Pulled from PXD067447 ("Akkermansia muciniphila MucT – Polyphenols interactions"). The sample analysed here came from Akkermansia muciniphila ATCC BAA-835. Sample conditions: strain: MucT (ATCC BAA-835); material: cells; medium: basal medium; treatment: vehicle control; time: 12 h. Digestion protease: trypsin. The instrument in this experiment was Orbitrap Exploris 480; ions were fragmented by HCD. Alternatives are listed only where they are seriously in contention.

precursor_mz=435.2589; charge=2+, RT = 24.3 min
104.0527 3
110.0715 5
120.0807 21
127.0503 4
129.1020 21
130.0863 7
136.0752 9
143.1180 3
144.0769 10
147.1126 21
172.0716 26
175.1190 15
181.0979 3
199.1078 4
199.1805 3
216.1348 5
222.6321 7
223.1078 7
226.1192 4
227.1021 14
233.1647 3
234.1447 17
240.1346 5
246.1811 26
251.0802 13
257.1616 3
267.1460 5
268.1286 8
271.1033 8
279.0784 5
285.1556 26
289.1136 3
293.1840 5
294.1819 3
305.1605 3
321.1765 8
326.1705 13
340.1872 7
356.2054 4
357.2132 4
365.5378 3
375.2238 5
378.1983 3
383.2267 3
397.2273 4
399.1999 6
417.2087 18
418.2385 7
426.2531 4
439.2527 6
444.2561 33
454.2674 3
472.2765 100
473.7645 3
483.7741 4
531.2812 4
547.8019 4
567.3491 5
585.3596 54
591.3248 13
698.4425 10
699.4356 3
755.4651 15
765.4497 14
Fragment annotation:
y1 +K	147.1126
y2 +V	246.1811
y3 +E	375.2238
y4 +P	472.2765
y5 +L	585.3596
y5^2	293.1840
y6 +L	698.4425
y7 +G	755.4651
b2 +NG	172.0716
b3 +L	285.1556
y1-18	129.1020
y1-17	130.0863
y3-18	357.2132
y4-18	454.2674
y5-18	567.3491
b3-18	267.1460
b3-17	268.1286
a2	144.0769
a3	257.1616
precursor-18^2	426.2531
internal PE-28	199.1078
internal PE	227.1021
internal PEV	326.1705
internal LPE	340.1872
internal LPEV	439.2527
Call: NGLLPEVK
Confidence: 0.99
Molecular formula: C39H68N10O12
Bond coverage: 7 of 7
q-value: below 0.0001
Organism: Akkermansia muciniphila
Residues whose order the peaks leave open: none